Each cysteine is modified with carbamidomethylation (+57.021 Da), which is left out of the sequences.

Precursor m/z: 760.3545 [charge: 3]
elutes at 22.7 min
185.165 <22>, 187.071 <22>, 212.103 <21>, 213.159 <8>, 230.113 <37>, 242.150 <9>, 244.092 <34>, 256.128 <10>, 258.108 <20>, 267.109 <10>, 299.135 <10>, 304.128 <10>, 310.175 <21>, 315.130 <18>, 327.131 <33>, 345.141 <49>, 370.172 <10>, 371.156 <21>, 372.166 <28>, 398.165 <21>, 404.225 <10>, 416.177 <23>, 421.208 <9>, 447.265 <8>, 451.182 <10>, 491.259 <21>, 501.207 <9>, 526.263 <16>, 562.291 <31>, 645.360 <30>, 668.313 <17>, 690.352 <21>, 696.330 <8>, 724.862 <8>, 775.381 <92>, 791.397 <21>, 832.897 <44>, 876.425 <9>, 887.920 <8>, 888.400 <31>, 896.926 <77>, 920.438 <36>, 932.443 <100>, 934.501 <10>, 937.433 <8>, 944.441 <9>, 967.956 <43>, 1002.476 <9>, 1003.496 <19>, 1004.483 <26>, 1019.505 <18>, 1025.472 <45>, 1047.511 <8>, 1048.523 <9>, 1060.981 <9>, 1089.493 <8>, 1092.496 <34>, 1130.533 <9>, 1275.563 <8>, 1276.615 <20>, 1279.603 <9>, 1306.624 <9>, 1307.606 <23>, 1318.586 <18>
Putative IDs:
* TGADAAQDTLSRGDETQASASAR, secure, 99%
Monoisotopic mass: 2278.0422 Da
Precursor mass error: -0.2 ppm
Share of listed intensity explained: 68%
Precursor neutral mass: 2278.042 Da
Stretches of unproven order: S11-R12, G13-D14, A20-R23
Identified fragments:
y18^2	932.443
y15^2	775.381
y17^2	896.926
b4	345.141
y20^2	1025.472
y16^2	832.897
y19^2	967.956
b3	230.113
y9	920.438
y11	1092.496
QD internal	244.092
b4-H2O	327.131
y6	562.291
y17-NH3^2	888.400
b5	416.177
AD internal	187.071
y8	791.397
b3-H2O	212.103
b5-H2O	398.165
y5	491.259
y7	690.352
ADA internal	258.108
AQD internal	315.130
y13-NH3	1318.586
y13^2	668.313
y4	404.225
y21^2	1060.981
b10	944.441
y14^2	724.862
y22^2	1089.493
y17-H2O^2	887.920

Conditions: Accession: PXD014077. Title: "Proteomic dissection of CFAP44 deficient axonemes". Sample: Leishmania mexicana MHOM/GT/2001/U1103. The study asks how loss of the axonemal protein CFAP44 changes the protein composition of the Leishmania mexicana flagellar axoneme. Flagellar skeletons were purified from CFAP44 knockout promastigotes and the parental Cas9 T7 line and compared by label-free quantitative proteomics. Sample conditions: strain: MHOM/GT/2001/U1103 Cas9 T7; material: flagellar skeletons (axonemes) of promastigotes; genotype: parental (Cas9 T7); extract: detergent- and salt-insoluble flagellar skeleton fraction. The proteins had been digested by trypsin. Acquisition: HCD on Q Exactive.